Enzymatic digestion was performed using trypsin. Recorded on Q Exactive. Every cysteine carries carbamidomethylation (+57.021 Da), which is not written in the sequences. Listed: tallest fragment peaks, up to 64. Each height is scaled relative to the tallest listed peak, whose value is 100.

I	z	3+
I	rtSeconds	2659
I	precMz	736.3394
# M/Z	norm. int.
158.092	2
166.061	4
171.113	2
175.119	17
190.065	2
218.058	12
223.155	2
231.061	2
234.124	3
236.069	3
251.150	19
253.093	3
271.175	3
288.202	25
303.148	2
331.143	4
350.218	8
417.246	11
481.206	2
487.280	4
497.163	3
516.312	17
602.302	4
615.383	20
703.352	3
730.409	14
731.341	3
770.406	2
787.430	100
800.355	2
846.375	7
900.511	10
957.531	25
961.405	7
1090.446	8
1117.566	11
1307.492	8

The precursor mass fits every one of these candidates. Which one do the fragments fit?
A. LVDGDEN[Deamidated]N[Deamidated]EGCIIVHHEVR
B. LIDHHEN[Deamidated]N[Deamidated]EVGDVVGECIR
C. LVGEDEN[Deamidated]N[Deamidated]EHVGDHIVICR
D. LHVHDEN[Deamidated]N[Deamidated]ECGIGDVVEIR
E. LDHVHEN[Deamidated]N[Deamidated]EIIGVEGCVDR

LHVHDEN[Deamidated]N[Deamidated]ECGIGDVVEIR (D). Totals of matched b and y ions: 1 for A, 2 for B, 1 for C, 20 for D and 8 for E.

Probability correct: 99%
Annotation: {"y1-NH3+": 158.092, "int. GI": 171.113, "y1+": 175.119, "int. CG-CO": 190.065, "int. CG": 218.058, "a2+": 223.155, "int. N[Deamidated]N[Deamidated]": 231.061, "b2+": 251.150, "int. HD": 253.093, "y2-NH3+": 271.175, "y2+": 288.202, "int. CGI": 331.143, "b3+": 350.218, "y3+": 417.246, "b8++": 481.206, "b4+": 487.280, "int. HDEN[Deamidated]": 497.163, "y4+": 516.312, "b5+": 602.302, "y5+": 615.383, "a6+": 703.352, "y6+": 730.409, "b6+": 731.341, "y7-NH3+": 770.406, "y7+": 787.430, "b7+": 846.375, "y8+": 900.511, "y9+": 957.531, "b8+": 961.405, "b9+": 1090.446, "y10+": 1117.566, "b11+": 1307.492}